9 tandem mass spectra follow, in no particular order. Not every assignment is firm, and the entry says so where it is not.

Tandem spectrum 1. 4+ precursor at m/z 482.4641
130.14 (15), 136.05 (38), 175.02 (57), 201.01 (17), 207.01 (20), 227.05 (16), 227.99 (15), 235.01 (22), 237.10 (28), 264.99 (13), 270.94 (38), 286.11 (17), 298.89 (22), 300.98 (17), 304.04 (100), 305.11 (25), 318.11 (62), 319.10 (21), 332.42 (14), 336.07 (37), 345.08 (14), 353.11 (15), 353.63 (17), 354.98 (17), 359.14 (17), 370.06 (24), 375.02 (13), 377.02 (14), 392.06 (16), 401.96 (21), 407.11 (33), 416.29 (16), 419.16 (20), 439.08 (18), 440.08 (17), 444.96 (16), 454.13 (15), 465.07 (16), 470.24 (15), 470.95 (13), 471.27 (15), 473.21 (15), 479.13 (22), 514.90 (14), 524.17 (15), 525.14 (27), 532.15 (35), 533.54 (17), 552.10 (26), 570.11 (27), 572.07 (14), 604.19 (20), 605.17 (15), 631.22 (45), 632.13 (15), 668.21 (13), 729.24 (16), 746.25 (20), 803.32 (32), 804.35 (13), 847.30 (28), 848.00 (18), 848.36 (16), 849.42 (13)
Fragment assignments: nothing assigned
Interpretation: no peptide assigned

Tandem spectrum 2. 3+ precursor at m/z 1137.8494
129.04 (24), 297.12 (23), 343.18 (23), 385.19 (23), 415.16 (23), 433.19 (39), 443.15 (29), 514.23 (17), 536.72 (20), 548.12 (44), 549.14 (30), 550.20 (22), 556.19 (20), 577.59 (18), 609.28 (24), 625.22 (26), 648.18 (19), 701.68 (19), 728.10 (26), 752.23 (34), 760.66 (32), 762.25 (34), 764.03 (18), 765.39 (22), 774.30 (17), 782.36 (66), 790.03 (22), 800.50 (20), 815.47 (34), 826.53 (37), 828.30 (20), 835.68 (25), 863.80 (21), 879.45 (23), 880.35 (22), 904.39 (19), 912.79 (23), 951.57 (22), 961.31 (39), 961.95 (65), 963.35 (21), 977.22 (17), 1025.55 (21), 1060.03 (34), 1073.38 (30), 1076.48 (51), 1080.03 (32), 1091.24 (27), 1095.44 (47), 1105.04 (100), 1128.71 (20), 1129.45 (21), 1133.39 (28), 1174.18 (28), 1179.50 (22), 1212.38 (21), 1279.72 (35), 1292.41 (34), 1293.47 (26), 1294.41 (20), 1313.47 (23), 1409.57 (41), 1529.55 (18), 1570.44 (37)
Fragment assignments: nothing assigned
Interpretation: not identified

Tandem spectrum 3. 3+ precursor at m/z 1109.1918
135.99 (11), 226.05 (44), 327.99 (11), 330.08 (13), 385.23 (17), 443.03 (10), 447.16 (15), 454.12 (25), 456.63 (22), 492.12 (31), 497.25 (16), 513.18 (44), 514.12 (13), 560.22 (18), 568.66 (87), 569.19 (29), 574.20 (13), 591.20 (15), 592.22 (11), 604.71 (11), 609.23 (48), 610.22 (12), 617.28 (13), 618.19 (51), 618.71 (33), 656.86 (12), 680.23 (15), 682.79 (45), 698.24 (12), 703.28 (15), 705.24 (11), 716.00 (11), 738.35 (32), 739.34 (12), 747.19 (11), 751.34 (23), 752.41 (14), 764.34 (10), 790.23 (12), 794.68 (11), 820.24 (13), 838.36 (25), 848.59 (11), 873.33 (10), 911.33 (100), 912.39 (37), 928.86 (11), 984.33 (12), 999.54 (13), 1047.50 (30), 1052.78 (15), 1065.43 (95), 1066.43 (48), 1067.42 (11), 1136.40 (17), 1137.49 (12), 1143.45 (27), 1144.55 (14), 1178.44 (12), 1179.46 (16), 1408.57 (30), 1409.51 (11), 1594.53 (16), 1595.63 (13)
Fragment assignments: nothing assigned
Interpretation: unassigned

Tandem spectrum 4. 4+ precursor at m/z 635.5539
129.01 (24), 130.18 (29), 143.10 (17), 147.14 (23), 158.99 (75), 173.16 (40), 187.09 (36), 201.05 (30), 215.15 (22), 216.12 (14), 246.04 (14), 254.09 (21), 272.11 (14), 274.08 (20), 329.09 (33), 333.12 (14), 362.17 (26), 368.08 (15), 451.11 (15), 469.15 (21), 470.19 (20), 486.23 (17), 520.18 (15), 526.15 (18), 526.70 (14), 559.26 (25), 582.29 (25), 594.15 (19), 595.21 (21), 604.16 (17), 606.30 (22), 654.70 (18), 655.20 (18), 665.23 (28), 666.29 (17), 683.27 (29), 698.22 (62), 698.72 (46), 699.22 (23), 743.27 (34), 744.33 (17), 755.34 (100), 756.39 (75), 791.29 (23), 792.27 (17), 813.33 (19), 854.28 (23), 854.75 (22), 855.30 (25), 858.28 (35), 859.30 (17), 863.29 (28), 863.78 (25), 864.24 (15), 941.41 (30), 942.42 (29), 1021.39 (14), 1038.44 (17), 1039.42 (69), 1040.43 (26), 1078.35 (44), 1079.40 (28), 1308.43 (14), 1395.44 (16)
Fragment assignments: nothing assigned
Interpretation: unassigned

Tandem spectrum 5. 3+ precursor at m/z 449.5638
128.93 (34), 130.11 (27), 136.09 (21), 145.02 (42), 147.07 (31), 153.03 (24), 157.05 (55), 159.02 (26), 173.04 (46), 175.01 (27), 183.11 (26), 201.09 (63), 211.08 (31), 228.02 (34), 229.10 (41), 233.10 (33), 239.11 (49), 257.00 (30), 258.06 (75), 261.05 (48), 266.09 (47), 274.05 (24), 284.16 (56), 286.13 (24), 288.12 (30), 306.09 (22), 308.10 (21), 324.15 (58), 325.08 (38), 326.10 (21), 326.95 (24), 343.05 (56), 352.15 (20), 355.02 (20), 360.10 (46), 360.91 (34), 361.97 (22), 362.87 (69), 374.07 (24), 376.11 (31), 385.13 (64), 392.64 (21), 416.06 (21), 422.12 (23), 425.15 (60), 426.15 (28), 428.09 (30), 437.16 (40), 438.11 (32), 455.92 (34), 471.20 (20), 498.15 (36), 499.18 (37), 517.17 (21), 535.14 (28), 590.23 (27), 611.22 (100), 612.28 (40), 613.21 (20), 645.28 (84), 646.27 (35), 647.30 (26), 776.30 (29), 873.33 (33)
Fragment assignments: 147.07 [y1 +K] | 284.16 [y2 +H] | 385.13 [y3 +T] | 498.15 [y4 +I] | 645.28 [y5 +F] | 776.30 [y6 +M] | 873.33 [y7 +P] | 437.16 [y7++] | 173.04 [b2 +DG] | 274.05 [b3 +T] | 286.13 [b6++ +SIP] | 425.15 [b8++ +MF] | 266.09 [y2-H2O] | 145.02 [a2] | 646.27 [y5 13C]
Interpretation: DGTSIPMFITHK 99%
PTMs: none | Monoisotopic mass: 1345.6700 Da | Error: -0.3 ppm | Order not fixed by the main ion series: D1-G2, S4-I5

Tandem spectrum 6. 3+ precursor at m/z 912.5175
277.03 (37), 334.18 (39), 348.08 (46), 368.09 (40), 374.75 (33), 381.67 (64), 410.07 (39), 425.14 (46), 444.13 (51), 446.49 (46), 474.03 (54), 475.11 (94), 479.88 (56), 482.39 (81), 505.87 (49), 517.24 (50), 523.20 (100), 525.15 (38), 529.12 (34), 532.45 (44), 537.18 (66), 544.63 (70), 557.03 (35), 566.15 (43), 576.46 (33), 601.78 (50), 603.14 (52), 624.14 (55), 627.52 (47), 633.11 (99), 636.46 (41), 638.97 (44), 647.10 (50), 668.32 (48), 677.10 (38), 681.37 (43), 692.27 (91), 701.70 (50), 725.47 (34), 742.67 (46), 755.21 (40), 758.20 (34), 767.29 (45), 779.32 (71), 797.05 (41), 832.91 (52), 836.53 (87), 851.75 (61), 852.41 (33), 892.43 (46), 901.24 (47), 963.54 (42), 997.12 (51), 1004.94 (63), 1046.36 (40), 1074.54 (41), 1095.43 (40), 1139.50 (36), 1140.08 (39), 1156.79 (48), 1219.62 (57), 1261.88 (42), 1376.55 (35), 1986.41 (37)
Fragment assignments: 474.03 [y4] | 779.32 [y7 +ASF] | 892.43 [y8 +I] | 963.54 [y9 +A] | 482.39 [y9++] | 851.75 [y16++] | 1140.08 [y21++] | 668.32 [b7] | 681.37 [b13++]
Interpretation: LTGGEPLLRPNVIGLIEAIASFPETK 80%

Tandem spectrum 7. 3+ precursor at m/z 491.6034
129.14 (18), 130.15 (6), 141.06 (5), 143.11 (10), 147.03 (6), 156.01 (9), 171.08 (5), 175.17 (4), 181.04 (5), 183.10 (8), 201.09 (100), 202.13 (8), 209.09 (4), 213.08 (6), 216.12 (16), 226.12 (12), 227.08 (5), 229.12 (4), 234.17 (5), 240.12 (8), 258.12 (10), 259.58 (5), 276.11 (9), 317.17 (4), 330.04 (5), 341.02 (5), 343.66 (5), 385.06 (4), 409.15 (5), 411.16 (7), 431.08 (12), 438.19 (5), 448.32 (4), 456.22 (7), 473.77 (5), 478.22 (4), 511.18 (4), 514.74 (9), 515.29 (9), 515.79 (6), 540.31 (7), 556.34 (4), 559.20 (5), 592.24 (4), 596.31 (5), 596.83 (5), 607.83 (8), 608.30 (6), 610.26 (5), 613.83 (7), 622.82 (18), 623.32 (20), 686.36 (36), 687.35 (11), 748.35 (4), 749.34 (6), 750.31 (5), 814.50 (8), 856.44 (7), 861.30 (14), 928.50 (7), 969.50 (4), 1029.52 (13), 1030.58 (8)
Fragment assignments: 147.03 [y1 +K] | 276.11 [y2 +E] | 686.36 [y6] | 343.66 [y6++] | 814.50 [y7 +K] | 928.50 [y8 +N] | 1029.52 [y9 +T] | 515.29 [y9++] | 623.32 [y11++ +SQ] | 229.12 [b2 +DI] | 129.14 [y1-H2O] | 258.12 [y2-H2O] | 201.09 [a2] | 687.35 [y6 13C] | 1030.58 [y9 13C]
Interpretation: DISQTNKPSLIEK 99%
PTMs: none | Monoisotopic mass: 1471.7882 Da | Error: +0.1 ppm | Order not fixed by the main ion series: D1-I2, S3-Q4, P8-I11

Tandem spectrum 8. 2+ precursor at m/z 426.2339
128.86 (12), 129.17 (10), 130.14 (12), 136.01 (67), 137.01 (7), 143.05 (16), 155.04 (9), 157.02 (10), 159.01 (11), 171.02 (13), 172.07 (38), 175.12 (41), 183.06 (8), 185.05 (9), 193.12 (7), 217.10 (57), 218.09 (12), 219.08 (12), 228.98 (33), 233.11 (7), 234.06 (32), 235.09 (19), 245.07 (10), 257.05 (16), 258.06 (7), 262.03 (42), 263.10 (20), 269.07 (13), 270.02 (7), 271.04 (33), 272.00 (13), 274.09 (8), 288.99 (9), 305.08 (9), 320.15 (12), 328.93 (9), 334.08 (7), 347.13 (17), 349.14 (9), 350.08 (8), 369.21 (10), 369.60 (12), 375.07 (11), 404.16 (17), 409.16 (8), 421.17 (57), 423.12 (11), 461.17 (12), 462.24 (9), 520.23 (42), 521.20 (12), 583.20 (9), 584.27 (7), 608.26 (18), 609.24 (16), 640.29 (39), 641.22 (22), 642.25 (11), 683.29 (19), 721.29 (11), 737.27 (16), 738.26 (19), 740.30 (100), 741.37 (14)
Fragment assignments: nothing assigned
Interpretation: no peptide assigned

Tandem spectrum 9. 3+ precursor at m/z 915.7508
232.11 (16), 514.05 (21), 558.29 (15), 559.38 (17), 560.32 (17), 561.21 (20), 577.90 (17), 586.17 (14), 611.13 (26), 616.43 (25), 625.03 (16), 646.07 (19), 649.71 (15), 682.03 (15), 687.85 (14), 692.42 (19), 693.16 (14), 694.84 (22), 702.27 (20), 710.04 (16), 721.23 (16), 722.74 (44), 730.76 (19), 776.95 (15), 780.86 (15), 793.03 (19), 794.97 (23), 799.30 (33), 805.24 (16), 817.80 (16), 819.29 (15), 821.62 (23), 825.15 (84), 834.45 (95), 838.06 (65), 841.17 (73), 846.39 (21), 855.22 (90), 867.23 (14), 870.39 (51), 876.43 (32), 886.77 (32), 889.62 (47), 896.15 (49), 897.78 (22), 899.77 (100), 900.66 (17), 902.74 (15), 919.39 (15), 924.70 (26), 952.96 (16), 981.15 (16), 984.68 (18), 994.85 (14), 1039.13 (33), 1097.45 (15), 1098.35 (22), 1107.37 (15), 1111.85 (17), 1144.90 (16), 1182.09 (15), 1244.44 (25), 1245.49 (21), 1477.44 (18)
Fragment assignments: nothing assigned
Interpretation: no reliable match

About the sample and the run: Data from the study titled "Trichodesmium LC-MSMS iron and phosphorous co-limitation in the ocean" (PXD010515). Organism: Trichodesmium erythraeum IMS101. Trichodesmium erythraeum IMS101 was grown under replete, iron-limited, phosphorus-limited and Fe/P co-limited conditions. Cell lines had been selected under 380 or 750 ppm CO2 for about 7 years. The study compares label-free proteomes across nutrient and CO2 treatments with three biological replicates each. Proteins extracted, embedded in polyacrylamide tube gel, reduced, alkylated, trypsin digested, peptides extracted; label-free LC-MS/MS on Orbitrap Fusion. Conditions of this sample: strain: IMS101. Digestion enzyme: trypsin. What were the spectra measured on? Orbitrap Fusion. Low-resolution MS/MS; allow 0.5 m/z on fragment masses.